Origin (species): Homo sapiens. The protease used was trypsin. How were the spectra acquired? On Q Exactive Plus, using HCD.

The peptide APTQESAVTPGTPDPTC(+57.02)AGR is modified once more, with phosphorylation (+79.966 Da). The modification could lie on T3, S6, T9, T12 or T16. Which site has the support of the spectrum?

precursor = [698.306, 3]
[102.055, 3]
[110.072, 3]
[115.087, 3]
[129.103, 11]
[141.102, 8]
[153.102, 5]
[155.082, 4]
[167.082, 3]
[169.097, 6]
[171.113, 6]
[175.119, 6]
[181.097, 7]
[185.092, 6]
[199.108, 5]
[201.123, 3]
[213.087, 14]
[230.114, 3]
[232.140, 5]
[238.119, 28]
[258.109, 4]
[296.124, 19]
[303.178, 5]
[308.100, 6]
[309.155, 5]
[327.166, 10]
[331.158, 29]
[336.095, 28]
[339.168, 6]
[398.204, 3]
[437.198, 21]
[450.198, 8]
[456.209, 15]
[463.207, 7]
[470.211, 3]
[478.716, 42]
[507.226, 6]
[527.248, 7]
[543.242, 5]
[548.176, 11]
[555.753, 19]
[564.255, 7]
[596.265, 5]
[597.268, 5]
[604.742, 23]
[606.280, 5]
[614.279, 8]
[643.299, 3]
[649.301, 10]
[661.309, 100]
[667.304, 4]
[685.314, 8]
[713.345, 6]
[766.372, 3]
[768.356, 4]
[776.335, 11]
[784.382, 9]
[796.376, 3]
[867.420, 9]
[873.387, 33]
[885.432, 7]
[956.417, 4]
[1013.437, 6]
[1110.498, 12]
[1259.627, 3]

Putting the modification on T12 matches y11++ at 604.742 and b9 at 885.432; putting it on T9 does not. Judged by y6++ at 331.158, y6 at 661.309 and y8 at 873.387, the fit is to T12 and not to T16. Looking at y11++ at 604.742, b7 at 685.314 and b8 at 784.382, the match is with T12, not with S6. Assigned site T12: APTQESAVTPGT(+79.97)PDPTC(+57.02)AGR.

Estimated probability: 99%
Peak identities: 102.055 (imm. E), 141.102 (a2), 155.082 (PG internal), 169.097 (b2), 171.113 (AV internal), 175.119 (y1), 181.097 (PT-H2O internal), 185.092 (PD-CO internal), 199.108 (PT internal), 201.123 (VT internal), 213.087 (PD internal), 230.114 (TQ internal), 232.140 (y2), 258.109 (QE internal), 303.178 (y3), 309.155 (PTQ-H2O internal), 327.166 (PTQ internal), 331.158 (y6++), 336.095 (PGT(+79.97) internal), 398.204 (b4), 437.198 (y8++), 456.209 (PTQE internal), 463.207 (y4), 478.716 (y9-H3PO4++), 507.226 (y10-H3PO4++), 527.248 (b5), 543.242 (PTQES internal), 548.176 (PGT(+79.97)PD internal), 555.753 (y11-H3PO4++), 564.255 (y5), 596.265 (b6-H2O), 604.742 (y11++), 606.280 (y12-H3PO4++), 614.279 (b6), 643.299 (y6-H2O), 661.309 (y6), 667.304 (b7-H2O), 685.314 (b7), 766.372 (b8-H2O), 776.335 (y7), 784.382 (b8), 867.420 (b9-H2O), 873.387 (y8), 885.432 (b9), 956.417 (y9-H3PO4), 1110.498 (y11-H3PO4)